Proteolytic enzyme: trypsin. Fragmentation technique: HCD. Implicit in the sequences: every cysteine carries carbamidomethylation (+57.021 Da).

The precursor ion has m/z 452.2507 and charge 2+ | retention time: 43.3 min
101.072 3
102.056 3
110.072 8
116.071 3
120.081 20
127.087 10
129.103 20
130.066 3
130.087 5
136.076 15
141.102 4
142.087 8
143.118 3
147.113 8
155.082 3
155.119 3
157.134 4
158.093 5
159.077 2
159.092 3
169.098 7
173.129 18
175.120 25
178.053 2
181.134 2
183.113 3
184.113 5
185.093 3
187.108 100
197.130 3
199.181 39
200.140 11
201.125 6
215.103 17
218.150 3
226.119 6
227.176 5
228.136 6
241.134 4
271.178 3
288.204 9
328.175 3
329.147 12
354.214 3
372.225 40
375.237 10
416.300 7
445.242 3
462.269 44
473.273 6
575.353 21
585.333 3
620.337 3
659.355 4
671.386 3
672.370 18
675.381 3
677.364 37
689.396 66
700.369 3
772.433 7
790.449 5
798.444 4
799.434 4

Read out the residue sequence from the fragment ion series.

The precursor has m/z 452.2507 and charge 2+, which gives a neutral mass of 902.487 Da.

The y series goes from the C-terminus, and its starting value is water plus a proton (19.018):
y1 175.120: +156.102 = R
y2 288.204: +113.084 = L/I
y3 375.237: +87.033 = S
y4 462.269: +87.032 = S
y5 575.353: +113.084 = L/I
y6 689.396: +114.043 = N
What remains between the final y ion and the whole peptide (MH+)? 214.10 = a gap consistent with D + V

Beginning at a proton (1.007), read the b ions from the N-terminus:
b2 215.103: +214.096 = a gap consistent with D + V
b3 329.147: +114.044 = N

These steps get as far as (214.096 Da)NLSSLR, leaving the gaps open. Any L could be I.

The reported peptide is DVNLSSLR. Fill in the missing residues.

DV accounts for the 214.096 gap (calc. 214.095).
Calculated mass 902.482 Da; observed 902.487 Da.

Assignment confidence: 99%
Annotation: 158.093 -> y1-NH3 | 173.129 -> internal LS-CO | 175.120 -> y1 | 183.113 -> internal LS-H2O | 187.108 -> a2 | 200.140 -> internal NL-CO | 201.125 -> internal LS | 215.103 -> b2 | 228.136 -> internal NL | 271.178 -> y2-NH3 | 288.204 -> y2 | 329.147 -> b3 | 375.237 -> y3 | 445.242 -> y4-NH3 | 462.269 -> y4 | 575.353 -> y5 | 671.386 -> y6-H2O | 672.370 -> y6-NH3 | 689.396 -> y6
Likely also present: LIGFTPGAK (2+, m/z 452.27): 147.113 -> y1 | 218.150 -> y2 | 227.176 -> b2 | 372.225 -> y4 | 473.273 -> y5 | 677.364 -> y7 | 790.449 -> y8